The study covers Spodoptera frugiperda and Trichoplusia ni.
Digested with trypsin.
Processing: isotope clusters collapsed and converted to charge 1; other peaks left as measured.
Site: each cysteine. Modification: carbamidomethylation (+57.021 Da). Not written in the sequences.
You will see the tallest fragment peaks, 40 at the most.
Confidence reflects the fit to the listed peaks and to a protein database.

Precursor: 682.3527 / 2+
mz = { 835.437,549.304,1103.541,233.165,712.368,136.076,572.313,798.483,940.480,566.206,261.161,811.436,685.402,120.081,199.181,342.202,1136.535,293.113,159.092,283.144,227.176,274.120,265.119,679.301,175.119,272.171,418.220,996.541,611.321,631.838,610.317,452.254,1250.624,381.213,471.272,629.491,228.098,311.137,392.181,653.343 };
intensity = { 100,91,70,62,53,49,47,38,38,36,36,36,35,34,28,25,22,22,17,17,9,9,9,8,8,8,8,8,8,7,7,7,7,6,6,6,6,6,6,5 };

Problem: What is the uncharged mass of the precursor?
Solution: 1362.691 Da [(m/z − 1.00728) × 2].

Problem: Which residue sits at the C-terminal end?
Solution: Lysine, i.e. K.

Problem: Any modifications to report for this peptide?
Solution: No reportable modification.

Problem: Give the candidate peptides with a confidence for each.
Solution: IFYEVYPASFK
Reliability: 0.99
Next best: -

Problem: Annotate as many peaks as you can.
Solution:
120.081 → immonium F
136.076 → immonium Y
233.165 → a2
261.161 → b2
265.119 → int YE-CO
283.144 → int FY-CO
293.113 → int YE
311.137 → int FY
381.213 → y3
392.181 → int YEV
452.254 → y4
549.304 → y5
712.368 → y6
811.436 → y7
940.480 → y8
1103.541 → y9

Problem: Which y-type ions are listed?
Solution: y3, y4, y5, y6, y7, y8 and y9.

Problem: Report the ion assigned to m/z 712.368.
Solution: That peak, m/z 712.368, is y6: the last 6 residues (YPASFK), charge 1+.

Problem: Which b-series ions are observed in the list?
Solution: b2.